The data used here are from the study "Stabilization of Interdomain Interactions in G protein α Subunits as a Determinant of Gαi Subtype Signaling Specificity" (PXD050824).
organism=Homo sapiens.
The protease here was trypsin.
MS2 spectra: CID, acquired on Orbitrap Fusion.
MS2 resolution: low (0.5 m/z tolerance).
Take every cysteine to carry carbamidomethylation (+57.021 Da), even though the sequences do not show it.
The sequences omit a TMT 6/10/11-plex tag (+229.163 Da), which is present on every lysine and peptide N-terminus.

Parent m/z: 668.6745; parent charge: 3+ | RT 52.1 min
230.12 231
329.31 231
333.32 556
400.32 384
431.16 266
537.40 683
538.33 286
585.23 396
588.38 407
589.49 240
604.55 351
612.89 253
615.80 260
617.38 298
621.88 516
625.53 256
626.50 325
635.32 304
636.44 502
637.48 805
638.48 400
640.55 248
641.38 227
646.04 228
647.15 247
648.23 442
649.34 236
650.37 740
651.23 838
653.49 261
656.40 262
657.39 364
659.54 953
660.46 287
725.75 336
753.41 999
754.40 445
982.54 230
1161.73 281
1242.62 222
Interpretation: VAHQPPYTQPHCSPR
Probability: 99%
Molecular formula: C85[13C]4H135N26[15N]O24S
Calculated mass: 2002.9999 Da
Share of listed intensity explained: 36%
Bonds covered: 8 of 14
Protein: Erbin (ERBIN, Q96RT1)
Location: 1298-1312
Residues the ladder does not order: P6-Y7, T8-Q9, H11-R15
Ion assignments:
230.12 231 n/a
329.31 231 b1
333.32 556 b4++
400.32 384 b2
431.16 266 n/a
537.40 683 b3
538.33 286 b3 iso1
585.23 396 n/a
588.38 407 n/a
589.49 240 n/a
604.55 351 n/a
612.89 253 y10-H2O++
615.80 260 n/a
617.38 298 b9-H2O++
621.88 516 y10++
625.53 256 n/a
626.50 325 b9++
635.32 304 n/a
636.44 502 n/a
637.48 805 n/a
638.48 400 n/a
640.55 248 n/a
641.38 227 n/a
646.04 228 n/a
647.15 247 n/a
648.23 442 n/a
649.34 236 n/a
650.37 740 n/a
651.23 838 n/a
653.49 261 n/a
656.40 262 y5
657.39 364 n/a
659.54 953 n/a
660.46 287 n/a
725.75 336 n/a
753.41 999 y6
754.40 445 y6 iso1
982.54 230 y8
1161.73 281 n/a
1242.62 222 y10